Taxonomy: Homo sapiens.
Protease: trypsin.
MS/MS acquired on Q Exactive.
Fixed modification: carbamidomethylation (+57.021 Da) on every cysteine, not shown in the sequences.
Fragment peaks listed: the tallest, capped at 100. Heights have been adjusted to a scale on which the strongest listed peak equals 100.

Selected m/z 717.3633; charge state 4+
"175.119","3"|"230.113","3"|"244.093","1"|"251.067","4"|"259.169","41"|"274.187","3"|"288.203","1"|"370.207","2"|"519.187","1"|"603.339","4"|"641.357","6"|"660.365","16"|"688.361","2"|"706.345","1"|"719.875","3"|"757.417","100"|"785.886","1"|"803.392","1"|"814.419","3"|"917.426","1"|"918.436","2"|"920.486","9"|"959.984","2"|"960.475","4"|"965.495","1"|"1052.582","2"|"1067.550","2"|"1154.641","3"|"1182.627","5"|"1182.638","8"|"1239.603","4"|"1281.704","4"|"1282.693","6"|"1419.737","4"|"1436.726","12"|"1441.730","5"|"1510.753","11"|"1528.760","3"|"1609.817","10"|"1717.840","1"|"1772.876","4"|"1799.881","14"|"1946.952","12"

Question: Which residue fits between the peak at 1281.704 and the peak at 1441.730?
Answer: The gap comes to 160.026. The residue that fits is cysteine (C) with carbamidomethylation, residue mass 160.031.

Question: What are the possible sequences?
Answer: TQPLQHHNLLVCSVN[Deamidated]GFYPGSIEVR
Match probability: 95%

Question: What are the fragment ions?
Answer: 757.42: y7; 660.37: y6; 1799.88: b16; 1946.95: b17; 1510.75: b13-H2O; 1609.82: b14-H2O; 920.49: y8; 1182.64: b10; 641.36: b11^2; 1441.73: b12; 1239.60: y11; 603.34: y5; 1281.70: b11; 175.12: y1; 274.19: y2; 1154.64: a10; 230.11: b2; 814.42: b14^2; 1528.76: b13; 1067.55: y9; 370.21: y7-H2O^2

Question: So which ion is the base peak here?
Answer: Peak at m/z 757.417, assigned y7: the last 7 residues (PGSIEVR), charge 1+.

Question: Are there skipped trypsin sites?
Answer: It has none.

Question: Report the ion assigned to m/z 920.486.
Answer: m/z 920.486 corresponds to y8, i.e. the last 8 residues (YPGSIEVR), charge 1+.

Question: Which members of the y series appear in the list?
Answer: y1, y2, y5, y6, y7, y8, y9 and y11.